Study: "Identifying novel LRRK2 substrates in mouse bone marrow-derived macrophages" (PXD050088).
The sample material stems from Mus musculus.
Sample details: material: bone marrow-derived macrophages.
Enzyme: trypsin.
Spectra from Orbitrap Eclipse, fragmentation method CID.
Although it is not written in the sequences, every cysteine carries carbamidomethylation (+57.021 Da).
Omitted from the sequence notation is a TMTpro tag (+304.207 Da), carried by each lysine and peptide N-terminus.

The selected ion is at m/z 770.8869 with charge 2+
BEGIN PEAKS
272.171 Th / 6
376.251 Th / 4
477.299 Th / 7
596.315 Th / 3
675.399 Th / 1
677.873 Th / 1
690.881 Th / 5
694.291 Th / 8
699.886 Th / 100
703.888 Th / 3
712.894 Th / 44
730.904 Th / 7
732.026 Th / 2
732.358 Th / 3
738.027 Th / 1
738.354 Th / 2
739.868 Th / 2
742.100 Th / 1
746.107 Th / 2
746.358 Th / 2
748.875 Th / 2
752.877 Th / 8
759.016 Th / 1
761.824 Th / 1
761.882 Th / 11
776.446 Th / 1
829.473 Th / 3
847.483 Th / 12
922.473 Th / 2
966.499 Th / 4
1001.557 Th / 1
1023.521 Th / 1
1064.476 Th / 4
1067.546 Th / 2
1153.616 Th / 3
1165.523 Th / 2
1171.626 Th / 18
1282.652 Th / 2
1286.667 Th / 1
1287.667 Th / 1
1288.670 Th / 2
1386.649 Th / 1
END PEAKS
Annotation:
272.171,y2 +PR
694.291,y6
1064.476,y10
1165.523,y11 +T
376.251,b1 +A
477.299,b2 +T
675.399,b4 +PT
776.446,b5 +T
847.483,b6 +A
1001.557,b8 +PG
596.315,y6-H3PO4
966.499,y10-H3PO4
1067.546,y11-H3PO4
829.473,b6-H2O
1171.626,b10-H3PO4
761.882,parent-H2O(2+)
Peptide call: ATPTTAPGTS[+79.9663]PR (good)
Formula: C56[13C]7H107N16[15N]2O24P
Share of listed intensity explained: 31%
Bonds covered: 7 of 11
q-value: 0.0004
Species: Mus musculus
Observed mass: 1539.759 Da
Residues whose order the peaks leave open: P3-T4, P7-G8, T9-S10, P11-R12